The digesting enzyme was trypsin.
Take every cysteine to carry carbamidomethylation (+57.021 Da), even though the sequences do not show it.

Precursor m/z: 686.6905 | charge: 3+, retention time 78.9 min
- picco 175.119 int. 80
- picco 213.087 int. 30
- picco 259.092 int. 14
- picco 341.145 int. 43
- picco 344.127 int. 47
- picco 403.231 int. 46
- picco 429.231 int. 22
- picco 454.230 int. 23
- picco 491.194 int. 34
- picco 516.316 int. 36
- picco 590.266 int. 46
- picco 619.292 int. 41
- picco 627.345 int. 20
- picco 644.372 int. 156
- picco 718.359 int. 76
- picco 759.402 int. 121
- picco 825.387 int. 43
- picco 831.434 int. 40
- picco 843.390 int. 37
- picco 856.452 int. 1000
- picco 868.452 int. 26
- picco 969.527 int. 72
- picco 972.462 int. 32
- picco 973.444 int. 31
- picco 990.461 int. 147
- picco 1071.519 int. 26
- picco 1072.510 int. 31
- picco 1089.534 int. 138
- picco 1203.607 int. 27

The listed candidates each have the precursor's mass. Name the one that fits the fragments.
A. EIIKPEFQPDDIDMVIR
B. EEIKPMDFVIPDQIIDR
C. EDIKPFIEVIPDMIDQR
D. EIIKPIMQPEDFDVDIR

Answer B: EEIKPMDFVIPDQIIDR.

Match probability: 99%
Annotation:
y1: 175.119
PD internal: 213.087
b2: 259.092
PDQ internal: 341.145
PMD internal: 344.127
y3: 403.231
IPDQ internal: 454.230
PMDF internal: 491.194
y4: 516.316
PMDFV internal: 590.266
y5-NH3: 627.345
y5: 644.372
y6: 759.402
b7-H2O: 825.387
b7: 843.390
y7: 856.452
y8: 969.527
b8: 990.461
b9-H2O: 1071.519
b9-NH3: 1072.510
b9: 1089.534